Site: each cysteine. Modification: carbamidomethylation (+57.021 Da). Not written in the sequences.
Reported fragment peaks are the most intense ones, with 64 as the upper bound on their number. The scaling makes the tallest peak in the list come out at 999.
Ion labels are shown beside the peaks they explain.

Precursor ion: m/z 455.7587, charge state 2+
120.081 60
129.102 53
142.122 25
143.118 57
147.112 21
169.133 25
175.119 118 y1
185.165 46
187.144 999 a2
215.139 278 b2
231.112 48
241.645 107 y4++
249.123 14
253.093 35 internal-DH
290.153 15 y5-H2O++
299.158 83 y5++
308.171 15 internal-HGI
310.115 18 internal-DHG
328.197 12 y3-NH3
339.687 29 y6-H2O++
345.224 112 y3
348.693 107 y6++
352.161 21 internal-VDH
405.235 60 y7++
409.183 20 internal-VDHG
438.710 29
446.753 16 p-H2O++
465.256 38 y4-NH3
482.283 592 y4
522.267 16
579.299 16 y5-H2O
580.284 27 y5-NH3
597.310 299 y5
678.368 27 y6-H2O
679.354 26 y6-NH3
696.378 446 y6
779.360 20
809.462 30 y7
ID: TLVDHGIR
Probability: 99%
Theoretical neutral mass: 909.5032 Da
Intensity explained: 90%
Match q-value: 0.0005
Source protein: Acetyl-CoA carboxylase 1 (ACACA, Q13085)
Residues: 1318-1325
Taxon: Homo sapiens
Precursor neutral mass: 909.503 Da
Cleavage: one end was not made by the enzyme

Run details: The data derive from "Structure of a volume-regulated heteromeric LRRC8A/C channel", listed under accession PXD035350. The study's record names Homo sapiens and Mus musculus. Protein cleavage by trypsin. The data come from Orbitrap Exploris 480.